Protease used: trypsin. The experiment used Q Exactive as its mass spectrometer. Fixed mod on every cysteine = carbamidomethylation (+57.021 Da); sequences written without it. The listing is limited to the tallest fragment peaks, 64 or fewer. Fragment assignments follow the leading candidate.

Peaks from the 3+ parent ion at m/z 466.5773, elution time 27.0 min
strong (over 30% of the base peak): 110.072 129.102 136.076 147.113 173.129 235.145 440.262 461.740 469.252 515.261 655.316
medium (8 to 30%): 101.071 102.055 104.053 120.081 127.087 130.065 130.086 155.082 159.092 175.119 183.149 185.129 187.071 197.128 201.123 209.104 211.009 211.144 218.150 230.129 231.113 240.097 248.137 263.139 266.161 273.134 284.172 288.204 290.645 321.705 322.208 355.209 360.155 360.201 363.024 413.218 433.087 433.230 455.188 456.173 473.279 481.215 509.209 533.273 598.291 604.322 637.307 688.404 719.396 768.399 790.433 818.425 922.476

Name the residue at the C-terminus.
That is lysine (K).

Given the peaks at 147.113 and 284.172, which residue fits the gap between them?
Subtraction gives 137.059, which matches the residue mass of histidine (H) (137.059).

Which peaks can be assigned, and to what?
* 147.113 = y1+
* 284.172 = y2+
* 355.209 = y3+
* 469.252 = y5+
* 598.291 = y6+
* 655.316 = y7+
* 768.399 = y8+
* 433.230 = y9++
* 922.476 = y10+
* 461.740 = y10++
* 533.273 = b5+
* 129.102 = y1-H2O+
* 130.086 = y1-NH3+
* 266.161 = y2-H2O+
* 290.645 = y6-H2O++
* 637.307 = y7-H2O+
* 360.155 = b3-NH3+
* 515.261 = b5-H2O+
* 101.071 = a1+
* 248.137 = a2+
* 127.087 = internal GP-CO
* 155.082 = internal GP
* 173.129 = internal TV-CO
* 183.149 = internal PL-CO
* 187.071 = internal GE
* 201.123 = internal TV
* 209.104 = internal AH
* 211.144 = internal PL
* 102.055 = immonium E
* 110.072 = immonium H
* 120.081 = immonium F

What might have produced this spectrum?
QFTVGPLGEGGAHK (confident)

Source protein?
Filamin-A (FLNA, P21333), residues 2227 to 2240 (not unique: other genes encoding it, 2).